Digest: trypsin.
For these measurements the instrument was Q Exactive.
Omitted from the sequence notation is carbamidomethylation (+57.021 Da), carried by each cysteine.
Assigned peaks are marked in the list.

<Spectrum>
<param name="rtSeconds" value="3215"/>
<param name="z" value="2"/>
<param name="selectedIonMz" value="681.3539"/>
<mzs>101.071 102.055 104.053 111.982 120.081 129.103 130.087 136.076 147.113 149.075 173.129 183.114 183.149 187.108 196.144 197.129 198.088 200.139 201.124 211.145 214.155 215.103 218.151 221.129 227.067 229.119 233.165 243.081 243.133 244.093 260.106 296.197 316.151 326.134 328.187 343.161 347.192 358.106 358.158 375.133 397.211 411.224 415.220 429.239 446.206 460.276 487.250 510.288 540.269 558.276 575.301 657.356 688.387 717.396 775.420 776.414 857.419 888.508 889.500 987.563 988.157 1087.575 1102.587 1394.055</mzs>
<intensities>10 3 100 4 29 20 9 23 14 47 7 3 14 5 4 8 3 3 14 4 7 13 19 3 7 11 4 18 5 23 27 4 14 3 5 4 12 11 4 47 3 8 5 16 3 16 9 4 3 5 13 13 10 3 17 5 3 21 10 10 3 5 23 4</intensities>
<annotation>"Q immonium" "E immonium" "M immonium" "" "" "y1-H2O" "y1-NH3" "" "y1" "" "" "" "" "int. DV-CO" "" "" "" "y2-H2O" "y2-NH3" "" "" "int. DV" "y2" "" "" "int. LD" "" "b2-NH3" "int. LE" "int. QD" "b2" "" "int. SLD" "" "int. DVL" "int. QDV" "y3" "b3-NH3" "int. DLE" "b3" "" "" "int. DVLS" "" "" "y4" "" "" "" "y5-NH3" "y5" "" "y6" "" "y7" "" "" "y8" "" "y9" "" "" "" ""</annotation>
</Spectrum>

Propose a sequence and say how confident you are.
1. MQDVLSLDLEAK - confident

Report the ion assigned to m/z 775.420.
The m/z 775.420 peak is y7, meaning the last 7 residues (SLDLEAK), charge 1+.